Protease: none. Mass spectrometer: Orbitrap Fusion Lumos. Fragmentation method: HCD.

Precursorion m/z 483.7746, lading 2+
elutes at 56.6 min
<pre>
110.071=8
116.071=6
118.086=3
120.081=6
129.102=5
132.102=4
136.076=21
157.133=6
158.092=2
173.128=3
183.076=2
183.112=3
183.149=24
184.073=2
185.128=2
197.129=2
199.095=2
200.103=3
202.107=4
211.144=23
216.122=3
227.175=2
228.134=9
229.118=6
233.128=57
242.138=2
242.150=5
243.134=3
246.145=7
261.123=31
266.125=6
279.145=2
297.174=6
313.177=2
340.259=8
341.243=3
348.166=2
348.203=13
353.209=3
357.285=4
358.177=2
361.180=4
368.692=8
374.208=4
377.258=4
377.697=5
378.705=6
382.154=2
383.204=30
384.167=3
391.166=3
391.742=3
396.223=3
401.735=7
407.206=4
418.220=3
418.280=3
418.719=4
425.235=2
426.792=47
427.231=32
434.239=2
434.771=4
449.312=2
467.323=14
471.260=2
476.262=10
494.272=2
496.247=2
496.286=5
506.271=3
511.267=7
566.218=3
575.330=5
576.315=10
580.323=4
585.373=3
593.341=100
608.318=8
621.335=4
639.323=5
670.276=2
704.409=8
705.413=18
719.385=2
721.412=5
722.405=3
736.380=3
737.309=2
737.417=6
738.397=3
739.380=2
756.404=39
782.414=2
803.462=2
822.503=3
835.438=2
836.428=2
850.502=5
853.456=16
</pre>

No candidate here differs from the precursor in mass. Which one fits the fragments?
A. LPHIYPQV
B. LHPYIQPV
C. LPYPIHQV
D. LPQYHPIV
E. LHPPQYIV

Option C.

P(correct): 99%
Fragment assignments:
118.086,y1
246.145,y2
383.204,y3
496.286,y4
593.341,y5
297.174,y5^2
756.404,y6
378.705,y6^2
853.456,y7
427.231,y7^2
211.144,b2
374.208,b3
471.260,b4
425.235,b7^2
228.134,y2-H2O
229.118,y2-NH3
576.315,y5-NH3
739.380,y6-NH3
836.428,y7-NH3
418.719,y7-NH3^2
183.149,a2
233.128,int. PY-CO
261.123,int. PY
266.125,int. HQ
348.203,int. PIH
358.177,int. PYP
476.262,int. PIHQ
511.267,int. YPIH
608.318,int. PYPIH
736.380,int. PYPIHQ
110.071,immonium H
136.076,immonium Y